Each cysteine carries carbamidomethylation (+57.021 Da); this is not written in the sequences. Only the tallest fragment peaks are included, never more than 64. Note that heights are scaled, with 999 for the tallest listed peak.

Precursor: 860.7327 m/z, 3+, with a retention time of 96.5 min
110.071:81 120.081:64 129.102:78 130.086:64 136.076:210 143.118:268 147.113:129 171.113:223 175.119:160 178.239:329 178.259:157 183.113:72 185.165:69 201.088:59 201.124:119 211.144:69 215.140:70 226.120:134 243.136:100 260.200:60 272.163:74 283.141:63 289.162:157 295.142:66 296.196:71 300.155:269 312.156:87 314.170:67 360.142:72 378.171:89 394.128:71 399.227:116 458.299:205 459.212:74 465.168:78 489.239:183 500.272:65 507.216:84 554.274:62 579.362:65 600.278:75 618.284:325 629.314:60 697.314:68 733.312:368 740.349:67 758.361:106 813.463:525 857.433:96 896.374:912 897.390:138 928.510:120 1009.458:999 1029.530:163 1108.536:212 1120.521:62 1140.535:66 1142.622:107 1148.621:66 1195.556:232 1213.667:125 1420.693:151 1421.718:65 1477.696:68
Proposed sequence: GIEVTEEVMDGPQSVIYDEAENR
Confidence in the match: very high
Mods: none
Molecular formula: C108H170N28O43S
Matched intensity: 62%
Bonds covered: 17 of 22
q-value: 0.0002
Measured neutral mass: 2579.176 Da
Peak identities:
m/z 175.119: y(1)
m/z 289.162: y(2)
m/z 489.239: y(4)
m/z 618.284: y(5)
m/z 733.312: y(6)
m/z 896.374: y(7)
m/z 1009.458: y(8)
m/z 1108.536: y(9)
m/z 1195.556: y(10)
m/z 1477.696: y(13)
m/z 171.113: b(2)
m/z 300.155: b(3)
m/z 399.227: b(4)
m/z 500.272: b(5)
m/z 629.314: b(6)
m/z 758.361: b(7)
m/z 857.433: b(8)
m/z 600.278: y(5)-18
m/z 740.349: b(7)-18
m/z 143.118: a(2)
m/z 272.163: a(3)
m/z 183.113: int(VT-18)
m/z 201.088: int(EA)
m/z 201.124: int(VT)
m/z 215.140: int(IE-28)
m/z 226.120: int(PQ)
m/z 243.136: int(IE)
m/z 283.141: int(GPQ)
m/z 360.142: int(TEE)
m/z 459.212: int(EVTE)
m/z 136.076: Imm-Y

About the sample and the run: This one is from Moorella thermoacetica ATCC 39073. Sample conditions: strain: ATCC 39073. Digest: trypsin. Fragmentation was carried out by HCD, with Orbitrap Fusion Lumos as the instrument.